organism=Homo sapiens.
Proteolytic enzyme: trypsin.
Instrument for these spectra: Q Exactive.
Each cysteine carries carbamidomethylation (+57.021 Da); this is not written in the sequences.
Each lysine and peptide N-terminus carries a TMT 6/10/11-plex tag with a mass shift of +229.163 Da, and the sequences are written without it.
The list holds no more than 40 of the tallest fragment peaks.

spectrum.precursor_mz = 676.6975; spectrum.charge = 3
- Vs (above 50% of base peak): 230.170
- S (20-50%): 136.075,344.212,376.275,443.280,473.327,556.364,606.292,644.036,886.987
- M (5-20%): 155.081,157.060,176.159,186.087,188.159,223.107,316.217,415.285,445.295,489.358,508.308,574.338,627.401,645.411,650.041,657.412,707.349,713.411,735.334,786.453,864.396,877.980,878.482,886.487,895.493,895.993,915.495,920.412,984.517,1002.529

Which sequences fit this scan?
NVLTEESVVRES[Phospho]K (secure)

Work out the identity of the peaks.
230.170	whole tag
376.275	y1
344.212	b1
443.280	b2
644.036	p-98^3
556.364	b3
786.453	b5
574.338	y3-98
915.495	b6
657.412	b4
415.285	a2
1002.529	b7
445.295	y2-98
508.308	y7-98^2
316.217	a1
984.517	b7-18

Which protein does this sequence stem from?
C5a anaphylatoxin chemotactic receptor 1 (C5AR1, P21730), residues 321 to 333.

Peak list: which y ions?
y1.

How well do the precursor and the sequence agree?
m/z (calc) = 676.6975; error = 0.0 ppm.